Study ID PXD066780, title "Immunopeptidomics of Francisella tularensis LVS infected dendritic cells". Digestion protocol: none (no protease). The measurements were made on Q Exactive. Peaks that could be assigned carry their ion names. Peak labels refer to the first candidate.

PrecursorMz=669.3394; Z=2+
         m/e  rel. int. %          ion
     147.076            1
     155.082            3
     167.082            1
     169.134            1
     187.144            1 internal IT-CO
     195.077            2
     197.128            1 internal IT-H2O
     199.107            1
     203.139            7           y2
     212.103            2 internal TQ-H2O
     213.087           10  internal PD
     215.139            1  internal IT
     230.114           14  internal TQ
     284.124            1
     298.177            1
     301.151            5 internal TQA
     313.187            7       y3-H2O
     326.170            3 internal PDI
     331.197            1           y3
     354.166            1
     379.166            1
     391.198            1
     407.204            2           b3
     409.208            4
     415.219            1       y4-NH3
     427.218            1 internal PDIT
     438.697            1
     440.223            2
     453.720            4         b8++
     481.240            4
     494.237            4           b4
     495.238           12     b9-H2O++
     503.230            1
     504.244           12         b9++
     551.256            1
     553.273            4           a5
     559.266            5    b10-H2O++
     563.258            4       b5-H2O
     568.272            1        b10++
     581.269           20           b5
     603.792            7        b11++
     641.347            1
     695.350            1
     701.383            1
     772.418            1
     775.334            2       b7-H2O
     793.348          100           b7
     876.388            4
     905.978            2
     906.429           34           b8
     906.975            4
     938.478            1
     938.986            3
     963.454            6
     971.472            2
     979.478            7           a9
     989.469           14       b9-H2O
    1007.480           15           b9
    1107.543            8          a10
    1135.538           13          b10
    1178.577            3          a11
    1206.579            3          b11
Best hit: RSYSSPDITQAL (prob. 99%)
PTMs: none
Chemical formula: C57H92N16O21
Error: +1.5 ppm
Intensity explained: 86%
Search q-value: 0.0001
Protein: Ubiquitin carboxyl-terminal hydrolase 8 (Usp8, Q80U87)
Species: Mus musculus